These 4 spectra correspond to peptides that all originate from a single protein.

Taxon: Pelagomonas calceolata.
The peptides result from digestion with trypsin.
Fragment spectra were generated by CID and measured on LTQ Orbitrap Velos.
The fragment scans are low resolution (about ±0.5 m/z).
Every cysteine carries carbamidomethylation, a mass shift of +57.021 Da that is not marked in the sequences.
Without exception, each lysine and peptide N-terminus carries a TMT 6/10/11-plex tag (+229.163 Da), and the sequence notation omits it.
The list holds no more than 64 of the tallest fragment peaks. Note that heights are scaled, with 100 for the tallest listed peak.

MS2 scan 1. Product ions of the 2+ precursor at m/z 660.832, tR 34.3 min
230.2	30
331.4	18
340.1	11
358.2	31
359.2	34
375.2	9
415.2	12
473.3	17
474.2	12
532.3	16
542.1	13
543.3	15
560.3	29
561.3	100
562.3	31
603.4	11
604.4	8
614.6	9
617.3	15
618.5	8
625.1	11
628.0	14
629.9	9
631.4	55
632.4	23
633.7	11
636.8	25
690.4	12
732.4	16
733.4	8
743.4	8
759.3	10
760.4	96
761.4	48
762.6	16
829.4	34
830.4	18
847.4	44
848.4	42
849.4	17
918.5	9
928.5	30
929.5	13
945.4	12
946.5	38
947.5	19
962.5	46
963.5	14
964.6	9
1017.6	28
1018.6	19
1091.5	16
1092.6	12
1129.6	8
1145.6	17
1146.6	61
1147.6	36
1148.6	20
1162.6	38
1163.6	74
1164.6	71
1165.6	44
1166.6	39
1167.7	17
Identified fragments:
331.4 a1
359.2 b1
375.2 y3
473.3 b2
532.3 a3
543.3 b3-NH3 or y5-H2O
560.3 b3
561.3 y5
562.3 y5 iso1
603.4 a4
631.4 b4
632.4 b4 iso1
690.4 y6
732.4 a5
743.4 b5-NH3 or y7-H2O
760.4 b5
761.4 y7
762.6 y7 iso1
829.4 b6-H2O
847.4 b6
848.4 y8
849.4 y8 iso1
918.5 a7
945.4 y9-NH3
946.5 b7
947.5 b7 iso1
962.5 y9
963.5 y9 iso1
1017.6 b8
1018.6 b8 iso1
1129.6 b9-NH3
1146.6 b9
1147.6 b9 iso1
Possible sequences:
1. ENSAESVAER	99%

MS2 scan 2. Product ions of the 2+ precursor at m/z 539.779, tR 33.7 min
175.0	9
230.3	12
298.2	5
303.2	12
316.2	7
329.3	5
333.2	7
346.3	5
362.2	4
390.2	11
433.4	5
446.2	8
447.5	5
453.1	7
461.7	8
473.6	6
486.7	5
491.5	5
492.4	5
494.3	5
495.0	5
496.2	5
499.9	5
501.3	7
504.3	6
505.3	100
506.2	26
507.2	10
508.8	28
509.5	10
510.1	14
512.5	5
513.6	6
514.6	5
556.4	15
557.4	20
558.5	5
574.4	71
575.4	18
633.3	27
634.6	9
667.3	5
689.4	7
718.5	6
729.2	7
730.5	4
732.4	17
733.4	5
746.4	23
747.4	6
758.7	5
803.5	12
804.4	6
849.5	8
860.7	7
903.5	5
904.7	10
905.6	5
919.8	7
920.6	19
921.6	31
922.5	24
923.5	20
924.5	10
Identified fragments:
175.0 y1
316.2 y3-NH3
333.2 y3
362.2 a1
390.2 b1
446.2 y4
505.3 b2
506.2 b2 iso1
556.4 y5-H2O
557.4 y5-NH3
558.5 y5-NH3 iso1
574.4 y5
575.4 y5 iso1
633.3 b3
689.4 y6
746.4 b4
747.4 b4 iso1
803.5 b5
804.4 b5 iso1
Possible sequences:
1. CDQIGTR	99%

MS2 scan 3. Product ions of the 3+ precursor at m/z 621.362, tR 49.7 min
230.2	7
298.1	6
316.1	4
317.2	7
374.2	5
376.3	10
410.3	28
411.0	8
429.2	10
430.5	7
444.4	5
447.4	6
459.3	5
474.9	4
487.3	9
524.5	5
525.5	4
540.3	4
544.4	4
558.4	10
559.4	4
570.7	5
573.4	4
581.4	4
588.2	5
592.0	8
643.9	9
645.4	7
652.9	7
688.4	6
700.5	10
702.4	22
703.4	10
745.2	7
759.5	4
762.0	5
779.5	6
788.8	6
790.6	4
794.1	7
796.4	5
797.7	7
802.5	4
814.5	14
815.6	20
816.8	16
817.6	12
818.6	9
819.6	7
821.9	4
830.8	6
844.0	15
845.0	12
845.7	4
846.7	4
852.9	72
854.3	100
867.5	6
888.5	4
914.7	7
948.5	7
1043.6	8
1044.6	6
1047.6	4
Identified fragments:
374.2 b2
410.3 y5++
487.3 b3
524.5 y7++
540.3 b4-H2O
558.4 b4
559.4 b4 iso1
643.9 y10-H2O++
645.4 b5
652.9 y10++
688.4 y11++
702.4 b6
703.4 b6 iso1
794.1 b12++
802.5 y5-NH3
815.6 b7
914.7 b8
948.5 y6
1043.6 b9
1044.6 b9 iso1
1047.6 y7
Possible sequences:
1. GSLASGLVEGEKTR	99%

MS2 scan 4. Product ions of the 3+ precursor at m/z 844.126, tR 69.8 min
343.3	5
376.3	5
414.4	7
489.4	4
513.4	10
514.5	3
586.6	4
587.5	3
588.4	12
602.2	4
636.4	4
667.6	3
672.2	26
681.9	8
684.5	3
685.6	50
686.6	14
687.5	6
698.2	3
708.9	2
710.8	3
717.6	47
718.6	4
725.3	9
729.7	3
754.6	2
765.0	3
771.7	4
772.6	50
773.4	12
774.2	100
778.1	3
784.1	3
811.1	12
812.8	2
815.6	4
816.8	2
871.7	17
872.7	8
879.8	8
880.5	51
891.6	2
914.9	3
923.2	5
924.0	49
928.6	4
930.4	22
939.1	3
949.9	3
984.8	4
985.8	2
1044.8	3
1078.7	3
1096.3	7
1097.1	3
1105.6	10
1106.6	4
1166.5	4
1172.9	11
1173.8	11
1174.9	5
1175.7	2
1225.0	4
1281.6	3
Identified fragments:
376.3 y1
489.4 y2
586.6 b4
588.4 y3
681.9 b10++
685.6 y4
686.6 y4 iso1
717.6 b11++
754.6 y5-H2O
765.0 b12-H2O++
772.6 y5
774.2 b12++
871.7 y6
872.7 y6 iso1
879.8 b14++
984.8 y7
985.8 y7 iso1
1105.6 b8
1106.6 b8 iso1
Possible sequences:
1. TLAACEDDPCALLVSPVLK	99%

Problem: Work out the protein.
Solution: Peptidase M16C associated domain-containing protein (PCAL00307_LOCUS1734, A0A7S3ZKN1).

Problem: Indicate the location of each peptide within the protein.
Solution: ENSAESVAER (279-288), TLAACEDDPCALLVSPVLK (505-523), CDQIGTR (912-918), GSLASGLVEGEKTR (1049-1062).

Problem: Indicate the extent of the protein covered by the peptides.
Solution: 4% of the protein: 50 of 1185 residues.